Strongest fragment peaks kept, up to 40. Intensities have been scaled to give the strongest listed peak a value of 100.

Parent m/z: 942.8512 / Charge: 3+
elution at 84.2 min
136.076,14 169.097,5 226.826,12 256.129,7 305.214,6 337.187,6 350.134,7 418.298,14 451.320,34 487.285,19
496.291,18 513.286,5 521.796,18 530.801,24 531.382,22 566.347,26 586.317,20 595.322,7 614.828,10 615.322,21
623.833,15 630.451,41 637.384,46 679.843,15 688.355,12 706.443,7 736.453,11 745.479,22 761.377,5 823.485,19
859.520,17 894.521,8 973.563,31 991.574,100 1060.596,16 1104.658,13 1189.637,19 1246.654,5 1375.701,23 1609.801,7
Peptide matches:
1. [+304.2071]-LLVDNNSEGEYAIIPASVADK[+304.2071] (99%)
PTMs: a TMTpro tag on the N-terminus and a TMTpro tag on K21 | Elemental formula: C113[13C]14H206N26[15N]4O41 | Calculated mass: 2825.5308 Da | Mass error: +0.3 ppm | Intensity explained: 76% | Bonds covered: 19 of 20
Matched peaks:
ion	m/z
y1+	451.320
y2+	566.347
y3+	637.384
y4+	736.453
y5+	823.485
y6+	894.521
y7+	991.574
y7++	496.291
y8+	1104.658
b1+	418.298
b2+	531.382
b3+	630.451
b4+	745.479
b5+	859.520
b6+	973.563
b7+	1060.596
b8+	1189.637
b9+	1246.654
b10+	1375.701
b12+	1609.801
y7-H2O++	487.285
internal PA	169.097
internal PAS	256.129
internal GEY	350.134
immonium Y	136.076
whole tag	305.214

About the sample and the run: The digestion used trypsin. Mass spectrometer used: Orbitrap Fusion Lumos.